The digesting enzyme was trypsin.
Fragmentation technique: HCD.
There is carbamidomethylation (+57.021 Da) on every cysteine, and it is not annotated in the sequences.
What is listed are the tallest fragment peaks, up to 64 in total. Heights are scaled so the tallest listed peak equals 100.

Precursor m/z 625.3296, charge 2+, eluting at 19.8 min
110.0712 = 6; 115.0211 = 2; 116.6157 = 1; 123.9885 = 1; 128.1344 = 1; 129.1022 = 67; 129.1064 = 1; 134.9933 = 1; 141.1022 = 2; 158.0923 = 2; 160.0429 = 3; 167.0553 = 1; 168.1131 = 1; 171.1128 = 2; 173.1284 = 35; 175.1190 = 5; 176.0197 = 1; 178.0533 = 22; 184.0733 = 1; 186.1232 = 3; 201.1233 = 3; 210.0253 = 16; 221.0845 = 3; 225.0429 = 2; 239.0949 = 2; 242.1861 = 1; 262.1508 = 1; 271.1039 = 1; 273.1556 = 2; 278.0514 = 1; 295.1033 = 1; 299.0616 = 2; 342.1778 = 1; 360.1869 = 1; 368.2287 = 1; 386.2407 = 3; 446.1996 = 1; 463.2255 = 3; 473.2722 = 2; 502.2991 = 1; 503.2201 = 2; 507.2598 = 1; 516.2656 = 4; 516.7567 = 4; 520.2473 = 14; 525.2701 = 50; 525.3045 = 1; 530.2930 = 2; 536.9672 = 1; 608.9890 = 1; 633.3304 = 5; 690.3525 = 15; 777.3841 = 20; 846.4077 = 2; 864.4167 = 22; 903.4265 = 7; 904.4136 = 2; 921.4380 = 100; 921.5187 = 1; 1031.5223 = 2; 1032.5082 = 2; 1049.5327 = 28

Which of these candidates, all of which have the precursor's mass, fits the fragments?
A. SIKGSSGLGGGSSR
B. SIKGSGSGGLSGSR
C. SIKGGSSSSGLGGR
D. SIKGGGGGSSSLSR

SIKGSSGLGGGSSR, listed as A.

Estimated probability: 0.99
Labelled peaks:
mz,ion
158.0923,y1-NH3+
171.1128,internal GL
173.1284,a2+
175.1190,y1+
186.1232,internal KG
201.1233,b2+
242.1861,internal IK
262.1508,y2+
273.1556,internal KGS
360.1869,internal KGSS
368.2287,b4-H2O+
386.2407,b4+
446.1996,y5-NH3+
463.2255,y5+
473.2722,b5+
503.2201,y6-NH3+
516.2656,y12-H2O++
516.7567,y12-NH3++
520.2473,y6+
525.2701,y12++
633.3304,y7+
690.3525,y8+
777.3841,y9+
846.4077,y10-H2O+
864.4167,y10+
903.4265,y11-H2O+
904.4136,y11-NH3+
921.4380,y11+
1031.5223,y12-H2O+
1032.5082,y12-NH3+
1049.5327,y12+